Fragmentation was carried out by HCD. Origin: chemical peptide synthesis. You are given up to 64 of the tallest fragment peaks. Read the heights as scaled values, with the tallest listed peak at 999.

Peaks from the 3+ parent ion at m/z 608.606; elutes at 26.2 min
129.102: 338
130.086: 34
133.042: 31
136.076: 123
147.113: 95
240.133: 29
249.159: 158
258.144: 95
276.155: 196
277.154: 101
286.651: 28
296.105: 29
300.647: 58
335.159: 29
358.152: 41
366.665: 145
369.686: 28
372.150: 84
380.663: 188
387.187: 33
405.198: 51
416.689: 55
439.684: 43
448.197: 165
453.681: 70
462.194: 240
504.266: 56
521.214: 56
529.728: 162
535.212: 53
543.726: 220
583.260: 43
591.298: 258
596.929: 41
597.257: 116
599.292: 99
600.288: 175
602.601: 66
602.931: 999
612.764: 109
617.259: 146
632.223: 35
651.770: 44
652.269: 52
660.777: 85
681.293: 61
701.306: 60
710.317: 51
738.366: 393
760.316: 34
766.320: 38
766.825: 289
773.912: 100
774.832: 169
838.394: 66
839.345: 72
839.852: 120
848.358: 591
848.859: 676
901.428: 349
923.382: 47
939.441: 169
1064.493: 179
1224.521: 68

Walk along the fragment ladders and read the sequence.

Precursor (3+) at m/z 608.606: neutral mass 1822.796 Da.

The y series goes from the C-terminus, and its starting value is water plus a proton (19.018):
y1 147.113: +128.095 = K
y2 276.155: +129.042 = E
y3 405.198: +129.043 = E
y4 504.266: +99.068 = V
y5 591.298: +87.032 = S
y6 738.366: +147.068 = F
y7 901.428: +163.062 = Y
y8 1064.493: +163.065 = Y
y9 1224.521: +160.028 = C(+57.02)
From the last y ion to the intact peptide (MH+): 599.28 = a stretch of undetermined residues

b-ion series, N-terminus onward, starting at 1.007 (a proton):
b? 600.288: +599.281 = a stretch of undetermined residues
b? 760.316: +160.028 = C(+57.02)
b? 923.382: +163.066 = Y

Together the steps give [gap 599.281]C(cam)YYFSVEEK, with each open stretch written as its mass.

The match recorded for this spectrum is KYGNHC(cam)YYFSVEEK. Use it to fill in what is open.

Gap 599.281 -> KYGNH (599.282)
The peptide's calculated mass is 1822.798 Da.

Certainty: 99%
Assignments: 147.113: y1; 276.155: y2; 405.198: y3; 504.266: y4; 591.298: y5; 738.366: y6; 369.686: y6++; 901.428: y7; 1064.493: y8; 1224.521: y9; 612.764: y9++; 681.293: y10++; 766.825: y12++; 848.358: y13++; 600.288: b5; 300.647: b5++; 760.316: b6; 380.663: b6++; 923.382: b7; 462.194: b7++; 543.726: b8++; 617.259: b9++; 660.777: b10++; 774.832: b12++; 839.345: b13++; 129.102: y1-H2O; 130.086: y1-NH3; 258.144: y2-H2O; 387.187: y3-H2O; 839.852: y13-NH3++; 583.260: b5-NH3; 372.150: b6-NH3++; 453.681: b7-NH3++; 535.212: b8-NH3++; 651.770: b10-H2O++; 652.269: b10-NH3++; 701.306: b11-H2O++; 766.320: b12-NH3++; 602.601: precursor-H2O+++; 602.931: precursor-NH3+++; 133.042: imm C(cam); 136.076: imm Y; 848.859: y13++ isotope